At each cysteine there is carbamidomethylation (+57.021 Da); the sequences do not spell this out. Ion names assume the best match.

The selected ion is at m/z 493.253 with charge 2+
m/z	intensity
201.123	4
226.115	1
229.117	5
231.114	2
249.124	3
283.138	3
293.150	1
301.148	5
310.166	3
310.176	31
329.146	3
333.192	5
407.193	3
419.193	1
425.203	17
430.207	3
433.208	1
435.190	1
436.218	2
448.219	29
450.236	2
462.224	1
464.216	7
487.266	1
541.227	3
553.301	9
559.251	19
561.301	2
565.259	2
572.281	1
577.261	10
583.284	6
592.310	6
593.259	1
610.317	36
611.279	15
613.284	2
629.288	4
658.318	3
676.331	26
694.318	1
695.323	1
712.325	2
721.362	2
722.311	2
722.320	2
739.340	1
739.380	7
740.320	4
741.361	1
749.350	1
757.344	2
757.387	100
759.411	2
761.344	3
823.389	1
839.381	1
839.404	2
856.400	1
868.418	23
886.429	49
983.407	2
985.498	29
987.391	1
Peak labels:
- y2 +YK, 310.176
- y3 +D, 425.203
- y4 +K, 553.301
- y5 +G, 610.317
- y6 +F, 757.387
- y7 +E, 886.429
- b2 +VE, 229.117
- b4 +FG, 433.208
- b5 +K, 561.301
- b6 +D, 676.331
- b7 +Y, 839.404
- y2-NH3, 293.150
- y3-H2O, 407.193
- y5-H2O, 592.310
- y6-H2O, 739.380
- y7-H2O, 868.418
- b6-H2O, 658.318
- a2, 201.123
- parent, 985.498
- internal-GKD, 301.148
- internal-FGK, 333.192
- internal-FGKD, 448.219
- internal-GKDY, 464.216
Assignment: VEFGKDYK
Probability correct: 99%
Mods: none | Molecular formula: C46H68N10O14 | Backbone bonds with an ion: 7 of 7 | Species: Caulobacter vibrioides | Neutral mass: 984.491 Da | Stretches of unproven order: none

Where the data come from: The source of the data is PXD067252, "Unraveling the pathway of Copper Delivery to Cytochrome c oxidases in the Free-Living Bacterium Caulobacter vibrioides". The sample comes from Caulobacter vibrioides NA1000. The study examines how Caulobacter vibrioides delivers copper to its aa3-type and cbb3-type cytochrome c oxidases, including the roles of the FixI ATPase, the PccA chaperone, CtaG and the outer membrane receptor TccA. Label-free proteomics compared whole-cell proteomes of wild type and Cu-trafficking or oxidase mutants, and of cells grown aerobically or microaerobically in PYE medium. The sample: strain: NA1000; material: whole cells. Protein digestion was performed with trypsin. Acquisition was done on timsTOF Pro.